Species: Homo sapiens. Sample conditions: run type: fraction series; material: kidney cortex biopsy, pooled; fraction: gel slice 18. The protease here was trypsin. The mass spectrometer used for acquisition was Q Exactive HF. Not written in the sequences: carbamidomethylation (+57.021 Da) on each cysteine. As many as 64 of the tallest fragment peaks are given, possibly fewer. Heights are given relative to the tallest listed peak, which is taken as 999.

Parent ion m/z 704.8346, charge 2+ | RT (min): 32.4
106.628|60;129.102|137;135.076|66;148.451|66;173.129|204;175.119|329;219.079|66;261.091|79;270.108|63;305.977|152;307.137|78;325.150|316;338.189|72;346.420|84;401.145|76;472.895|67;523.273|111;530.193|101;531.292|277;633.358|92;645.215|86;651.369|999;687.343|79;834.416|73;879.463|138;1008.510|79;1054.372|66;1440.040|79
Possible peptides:
1. [Gln->pyro-Glu]-QASMEDIPGRGHK (prob. 90%)
PTMs: cyclisation to pyroglutamate on the N-terminus
Molecular formula: C58H93N19O20S
Theoretical neutral mass: 1407.6565 Da
Precursor mass error: -1.3 ppm
Backbone bonds with an ion: 5 of 12
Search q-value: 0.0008
Source protein: Latexin (LXN, Q9BS40)
Organism: Homo sapiens
Residues the ladder does not order: Q1-S3, P8-K13
Identified fragments:
106.628|60 "n/a";129.102|137 "y1-18";135.076|66 "n/a";148.451|66 "n/a";173.129|204 "n/a";175.119|329 "n/a";219.079|66 "n/a";261.091|79 "n/a";270.108|63 "b3";305.977|152 "n/a";307.137|78 "n/a";325.150|316 "n/a";338.189|72 "n/a";346.420|84 "n/a";401.145|76 "b4";472.895|67 "n/a";523.273|111 "n/a";530.193|101 "b5";531.292|277 "n/a";633.358|92 "n/a";645.215|86 "b6";651.369|999 "y6";687.343|79 "n/a";834.416|73 "n/a";879.463|138 "y8";1008.510|79 "y9";1054.372|66 "n/a";1440.040|79 "n/a"